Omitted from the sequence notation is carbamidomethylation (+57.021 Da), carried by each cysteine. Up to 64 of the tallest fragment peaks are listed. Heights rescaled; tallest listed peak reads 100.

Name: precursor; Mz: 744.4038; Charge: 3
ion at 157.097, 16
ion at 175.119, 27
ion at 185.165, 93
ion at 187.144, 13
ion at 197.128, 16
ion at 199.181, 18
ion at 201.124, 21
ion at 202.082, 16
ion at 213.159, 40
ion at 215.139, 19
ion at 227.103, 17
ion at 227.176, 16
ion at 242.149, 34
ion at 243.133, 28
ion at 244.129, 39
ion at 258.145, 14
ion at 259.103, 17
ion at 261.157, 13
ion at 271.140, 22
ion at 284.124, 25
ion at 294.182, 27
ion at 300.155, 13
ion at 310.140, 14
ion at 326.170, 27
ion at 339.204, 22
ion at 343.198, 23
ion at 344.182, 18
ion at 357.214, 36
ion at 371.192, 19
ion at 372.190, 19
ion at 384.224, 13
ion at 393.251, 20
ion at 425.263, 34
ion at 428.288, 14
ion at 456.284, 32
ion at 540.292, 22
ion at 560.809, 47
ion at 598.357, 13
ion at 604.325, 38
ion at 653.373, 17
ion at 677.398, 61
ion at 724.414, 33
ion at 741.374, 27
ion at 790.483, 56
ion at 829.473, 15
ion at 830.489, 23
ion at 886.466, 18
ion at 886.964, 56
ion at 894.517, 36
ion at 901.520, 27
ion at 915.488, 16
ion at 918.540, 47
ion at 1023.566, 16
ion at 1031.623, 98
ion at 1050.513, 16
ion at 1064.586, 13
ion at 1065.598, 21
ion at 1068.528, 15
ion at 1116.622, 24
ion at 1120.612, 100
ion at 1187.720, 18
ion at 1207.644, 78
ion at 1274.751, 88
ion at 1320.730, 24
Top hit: PETIVNSGLISPEGLAIDHIR
Confidence: 99%
Other candidates: none found
PTMs: none; Formula: C98H163N27O32; Monoisotopic mass: 2230.1957 Da; Mass error: -2.8 ppm; Backbone bonds with an ion: 11 of 20; Measured neutral mass: 2230.190 Da; Order not fixed by the main ion series: P1-E2, T3-S7, G8-L9, G14-L15, I17-D18, H19-I20
Identified fragments: 175.119: y1; 425.263: y3; 653.373: y5; 724.414: y6; 894.517: y8; 1023.566: y9; 1120.612: y10; 560.809: y10(2+); 1207.644: y11; 604.325: y11(2+); 1320.730: y12; 227.103: b2; 741.374: b7; 310.140: b3-H2O; 300.155: a3; 242.149: internal GLA; 258.145: internal SGL; 259.103: internal NSG; 284.124: internal PEG; 326.170: internal ETI-H2O; 344.182: internal ETI; 371.192: internal EGLA; 372.190: internal NSGL

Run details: The specimen is from Homo sapiens. Experimental condition: material: lung tissue; clinical group: adjacent non-malignant lung tissue; method: nanoLC-MS/MS, Q Exactive Plus, data-dependent, label-free. Fragmentation was carried out by HCD.